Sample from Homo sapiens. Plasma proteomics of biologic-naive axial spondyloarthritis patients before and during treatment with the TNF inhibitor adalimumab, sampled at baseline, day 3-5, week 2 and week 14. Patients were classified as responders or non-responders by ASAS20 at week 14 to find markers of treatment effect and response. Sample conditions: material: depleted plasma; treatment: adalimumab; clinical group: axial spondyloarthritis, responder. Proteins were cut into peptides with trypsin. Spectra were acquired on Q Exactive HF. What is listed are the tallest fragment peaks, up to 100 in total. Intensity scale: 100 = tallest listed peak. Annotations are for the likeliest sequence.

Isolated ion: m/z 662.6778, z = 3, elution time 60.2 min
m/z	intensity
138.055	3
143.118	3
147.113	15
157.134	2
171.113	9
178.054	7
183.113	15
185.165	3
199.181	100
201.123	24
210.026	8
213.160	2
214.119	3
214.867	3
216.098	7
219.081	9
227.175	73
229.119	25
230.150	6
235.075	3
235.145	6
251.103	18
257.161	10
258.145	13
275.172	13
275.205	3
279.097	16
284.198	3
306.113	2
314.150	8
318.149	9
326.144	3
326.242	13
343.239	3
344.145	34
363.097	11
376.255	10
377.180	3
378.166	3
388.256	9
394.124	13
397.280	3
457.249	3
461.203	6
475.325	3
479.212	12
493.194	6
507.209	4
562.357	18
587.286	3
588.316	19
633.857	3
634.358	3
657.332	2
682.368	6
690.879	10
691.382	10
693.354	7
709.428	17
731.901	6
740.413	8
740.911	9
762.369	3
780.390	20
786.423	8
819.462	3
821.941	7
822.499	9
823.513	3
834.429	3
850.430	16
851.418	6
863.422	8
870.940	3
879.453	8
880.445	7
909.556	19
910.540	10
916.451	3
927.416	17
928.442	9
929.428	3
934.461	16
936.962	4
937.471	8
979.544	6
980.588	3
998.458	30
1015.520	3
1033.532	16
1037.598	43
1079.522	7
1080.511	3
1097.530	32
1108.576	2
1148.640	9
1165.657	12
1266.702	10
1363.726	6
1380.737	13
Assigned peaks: 147.113 y1 +K | 275.205 y2 +K | 376.255 y3 +T | 475.325 y4 +V | 562.357 y5 +S | 709.428 y6 +F | 980.588 y9 +ASL | 1037.598 y10 +G | 1165.657 y11 +Q | 1266.702 y12 +T | 633.857 y12 2+ | 1380.737 y13 +N | 690.879 y13 2+ | 740.413 y14 2+ +V | 821.941 y15 2+ +Y | 879.453 y16 2+ +D | 936.962 y17 2+ +D | 229.119 b2 +LD | 344.145 b3 +D | 507.209 b4 +Y | 1148.640 y11-NH3 | 1363.726 y13-NH3 | 682.368 y13-NH3 2+ | 731.901 y14-NH3 2+ | 870.940 y16-NH3 2+ | 201.123 a2 | 479.212 a4 | 216.098 internal GAS | 377.180 internal YVN | 378.166 internal DYV | 394.124 internal DDY | 493.194 internal DDYV | 634.358 y12 2+ 13C | 691.382 y13 2+ 13C | 740.911 y14 2+ 13C | 937.471 y17 2+ 13C
Sequence: LDDYVNTQGASLFSVTKK
ID confidence: 99%
Alternative assignments: none
Elemental formula: C88H140N22O30; Theoretical neutral mass: 1985.0106 Da; Intensity explained: 35%; Bonds covered: 15 of 17; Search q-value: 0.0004; From protein: Plasminogen (PLG, P00747); Residues: 22-39; Observed mass: 1985.012 Da